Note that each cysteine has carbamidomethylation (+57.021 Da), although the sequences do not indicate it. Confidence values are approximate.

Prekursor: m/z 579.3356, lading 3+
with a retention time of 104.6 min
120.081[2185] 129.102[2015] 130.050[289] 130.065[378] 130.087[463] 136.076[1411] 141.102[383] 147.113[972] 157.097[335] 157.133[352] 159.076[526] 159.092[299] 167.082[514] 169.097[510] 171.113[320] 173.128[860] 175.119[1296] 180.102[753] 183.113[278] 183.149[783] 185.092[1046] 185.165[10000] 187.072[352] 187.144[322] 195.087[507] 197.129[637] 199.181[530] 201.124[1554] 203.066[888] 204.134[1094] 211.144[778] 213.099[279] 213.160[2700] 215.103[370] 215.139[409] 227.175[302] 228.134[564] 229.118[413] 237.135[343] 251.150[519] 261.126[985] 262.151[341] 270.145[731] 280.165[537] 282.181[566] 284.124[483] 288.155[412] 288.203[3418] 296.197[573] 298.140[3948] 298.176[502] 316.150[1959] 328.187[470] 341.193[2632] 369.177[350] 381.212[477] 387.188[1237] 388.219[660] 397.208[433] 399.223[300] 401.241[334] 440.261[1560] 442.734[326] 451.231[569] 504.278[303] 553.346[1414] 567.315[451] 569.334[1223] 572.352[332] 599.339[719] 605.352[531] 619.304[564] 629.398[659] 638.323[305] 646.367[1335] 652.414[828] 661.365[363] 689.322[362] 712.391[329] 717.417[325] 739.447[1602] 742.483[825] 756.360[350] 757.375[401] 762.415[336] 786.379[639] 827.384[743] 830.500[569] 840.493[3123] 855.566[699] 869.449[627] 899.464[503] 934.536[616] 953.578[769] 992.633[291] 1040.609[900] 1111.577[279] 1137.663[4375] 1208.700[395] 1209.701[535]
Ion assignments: y1 +K = 147.11; y2 +G = 204.13; y3 +H = 341.19; y4 +V = 440.26; y5 +L = 553.35; y6 +V = 652.41; y7 +S = 739.45; y8 +T = 840.49; y9 +I = 953.58; y10 +S = 1040.61; y11 +P = 1137.66; y11 2+ = 569.33; y12 +A = 1208.70; b2 +LV = 213.16; b3 +D = 328.19; b6 +SLA = 599.34; y1-H2O = 129.10; y1-NH3 = 130.09; b4-H2O = 397.21; a2 = 185.17; internal-TSV-H2O = 270.15; internal-PSI-H2O = 280.17; internal-LAP = 282.18; internal-TSV = 288.16; internal-DSL-H2O = 298.14; internal-PSI = 298.18; internal-DSL = 316.15; internal-DSLA = 387.19; internal-PSIT = 399.22; internal-ITSV = 401.24; y12 iso1 = 1209.70
ID: LVDSLAPSITSVLVHGK
Probability: 99%
Also possible: n/a
Modified residues: none | Elemental formula: C78H134N20O24 | Bond coverage: 14 of 16 | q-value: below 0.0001 | From protein: Phosphorylase b kinase regulatory subunit (phkb, A0A8C4F8E3) | Position in protein: 785-801 | Protein's organism: Dicentrarchus labrax | Residues the ladder does not order: L1-V2, S4-L5
Apparently also in the isolation window: KQELEEILHDLESR, 3+, precursor 580.31. Ions: y1 = 175.12; y2 = 262.15; y4 = 504.28; y5 = 619.30; y6 = 756.36; b6 = 757.38; y7 = 869.45; y9 = 1111.58

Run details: The sample was sourced from Dicentrarchus labrax. Proteins were subjected to digestion with trypsin. The mass spectrometer was Q Exactive.